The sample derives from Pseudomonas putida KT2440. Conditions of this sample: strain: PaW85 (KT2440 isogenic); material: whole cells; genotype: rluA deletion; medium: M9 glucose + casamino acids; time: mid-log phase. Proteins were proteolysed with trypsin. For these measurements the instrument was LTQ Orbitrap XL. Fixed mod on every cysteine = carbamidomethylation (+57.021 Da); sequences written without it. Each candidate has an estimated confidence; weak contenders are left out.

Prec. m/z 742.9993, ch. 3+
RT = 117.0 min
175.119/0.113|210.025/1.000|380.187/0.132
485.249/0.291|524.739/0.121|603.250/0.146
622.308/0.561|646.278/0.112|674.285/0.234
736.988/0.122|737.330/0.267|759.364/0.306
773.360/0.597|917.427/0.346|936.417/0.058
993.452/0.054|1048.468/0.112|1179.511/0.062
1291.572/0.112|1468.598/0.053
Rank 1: MRAEDAVYGGEMSAHHYFR
ID confidence: 99%
Modified residues: none | Precursor mass error: +1.2 ppm | Backbone bonds with an ion: 11 of 18 | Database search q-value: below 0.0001 | Protein match: phosphomannomutase (cpsG, Q88LZ9) | Residues: 315-333 | Taxon: Pseudomonas putida | Precursor neutral mass: 2225.976 Da | Stretches of unproven order: M1-D5, G10-E11, S13-A14, Y17-F18
Assignments:
* 175.119 = y1
* 380.187 = y5 2+
* 485.249 = y3
* 524.739 = y8 2+
* 603.250 = b5
* 622.308 = y4
* 646.278 = y11 2+
* 674.285 = b6
* 736.988 = p-H2O 3+
* 737.330 = p-NH3 3+
* 759.364 = y5
* 773.360 = b7
* 917.427 = y7
* 936.417 = b8
* 993.452 = b9
* 1048.468 = y8
* 1179.511 = b11
* 1291.572 = y11
* 1468.598 = b14